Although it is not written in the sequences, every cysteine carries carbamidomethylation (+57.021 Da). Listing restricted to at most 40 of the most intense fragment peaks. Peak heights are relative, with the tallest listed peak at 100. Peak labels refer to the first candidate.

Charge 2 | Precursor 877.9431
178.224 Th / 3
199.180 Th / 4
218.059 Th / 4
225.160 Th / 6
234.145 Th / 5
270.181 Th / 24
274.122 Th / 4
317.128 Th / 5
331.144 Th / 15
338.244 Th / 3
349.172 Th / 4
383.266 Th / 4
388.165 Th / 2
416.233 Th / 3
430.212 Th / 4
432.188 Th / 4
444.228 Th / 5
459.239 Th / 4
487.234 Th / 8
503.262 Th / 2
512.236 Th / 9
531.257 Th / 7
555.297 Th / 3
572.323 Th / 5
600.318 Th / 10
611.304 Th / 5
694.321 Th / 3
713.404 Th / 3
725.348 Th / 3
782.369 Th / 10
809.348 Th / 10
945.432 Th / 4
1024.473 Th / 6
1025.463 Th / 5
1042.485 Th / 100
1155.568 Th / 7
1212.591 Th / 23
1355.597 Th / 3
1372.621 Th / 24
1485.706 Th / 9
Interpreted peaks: y9+ (1042.485), y12+ (1372.621), b3+ (270.181), y11+ (1212.591), internal ICG (331.144), y7+ (782.369), b6+ (600.318), y4+ (512.236), y13+ (1485.706), internal PYGNV (531.257), y10+ (1155.568), y9-H2O+ (1024.473), a6+ (572.323), y2+ (234.145), internal IICG (444.228), y5+ (611.304), y9-NH3+ (1025.463), y8+ (945.432), internal PYGN (432.188), internal IC (274.122), internal CG (218.059), b4+ (383.266), y3+ (349.172), internal PYGNVY (694.321), y12-NH3+ (1355.597), y6+ (725.348), b7+ (713.404)
ID: GVIICGLPYGNVYDSK (99%)
Calculated mass: 1753.8709 Da; Precursor mass error: +0.4 ppm; Bonds covered: 12 of 15; Stretches of unproven order: G1-I3, S15-K16

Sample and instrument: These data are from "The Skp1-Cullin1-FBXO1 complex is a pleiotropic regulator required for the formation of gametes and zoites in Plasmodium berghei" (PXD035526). Species sampled: Plasmodium berghei anka. Sample conditions: strain: ANKA; extract: anti-HA co-immunoprecipitation.